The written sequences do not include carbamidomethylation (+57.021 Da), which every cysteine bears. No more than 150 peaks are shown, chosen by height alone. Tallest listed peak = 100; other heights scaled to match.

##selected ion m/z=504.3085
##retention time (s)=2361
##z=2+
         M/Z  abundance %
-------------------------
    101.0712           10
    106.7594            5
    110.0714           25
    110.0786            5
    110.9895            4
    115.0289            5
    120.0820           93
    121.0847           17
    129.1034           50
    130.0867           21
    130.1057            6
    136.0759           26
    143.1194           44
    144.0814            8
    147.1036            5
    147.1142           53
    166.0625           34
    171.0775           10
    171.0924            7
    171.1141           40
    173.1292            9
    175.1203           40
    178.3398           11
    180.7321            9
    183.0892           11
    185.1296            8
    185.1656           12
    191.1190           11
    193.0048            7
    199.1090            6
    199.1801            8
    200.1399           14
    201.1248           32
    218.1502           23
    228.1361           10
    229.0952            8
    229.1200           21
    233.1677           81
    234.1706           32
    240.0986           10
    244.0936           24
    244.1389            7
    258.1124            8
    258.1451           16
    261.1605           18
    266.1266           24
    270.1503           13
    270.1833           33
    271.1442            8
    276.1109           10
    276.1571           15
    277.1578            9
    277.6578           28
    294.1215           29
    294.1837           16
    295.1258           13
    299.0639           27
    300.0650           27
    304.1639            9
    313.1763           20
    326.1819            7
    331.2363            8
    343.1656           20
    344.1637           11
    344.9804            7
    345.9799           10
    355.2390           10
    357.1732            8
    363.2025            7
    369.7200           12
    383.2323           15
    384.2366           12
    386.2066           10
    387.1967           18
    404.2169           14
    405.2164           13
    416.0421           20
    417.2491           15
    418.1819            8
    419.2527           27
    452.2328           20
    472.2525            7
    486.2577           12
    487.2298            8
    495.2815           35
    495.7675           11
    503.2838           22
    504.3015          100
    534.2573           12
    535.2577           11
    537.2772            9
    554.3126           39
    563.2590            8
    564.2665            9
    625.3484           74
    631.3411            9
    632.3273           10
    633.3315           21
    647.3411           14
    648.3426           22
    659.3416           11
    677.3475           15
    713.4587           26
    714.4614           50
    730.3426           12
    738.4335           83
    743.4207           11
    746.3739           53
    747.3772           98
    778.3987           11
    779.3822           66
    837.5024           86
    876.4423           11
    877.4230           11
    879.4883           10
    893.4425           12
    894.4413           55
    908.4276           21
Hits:
  AVVLAHIQ[+0.9840]R (secure, 99%)
Modified residues: deamidation on Q8 | Chemical formula: C45H78N14O12 | Calculated mass: 1006.5924 Da | Intensity explained: 23% | Bond coverage: 7 of 8 | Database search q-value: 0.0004
Fragment annotation:
175.1203: y1
304.1639: y2
417.2491: y3
554.3126: y4
277.6578: y4++
625.3484: y5
313.1763: y5++
738.4335: y6
369.7200: y6++
837.5024: y7
419.2527: y7++
171.1141: b2
270.1833: b3
537.2772: y4-NH3
143.1194: a2
110.0714: Imm-H

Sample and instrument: Cleavage enzyme: trypsin. Fragment spectra were generated by HCD and measured on Orbitrap Fusion Lumos.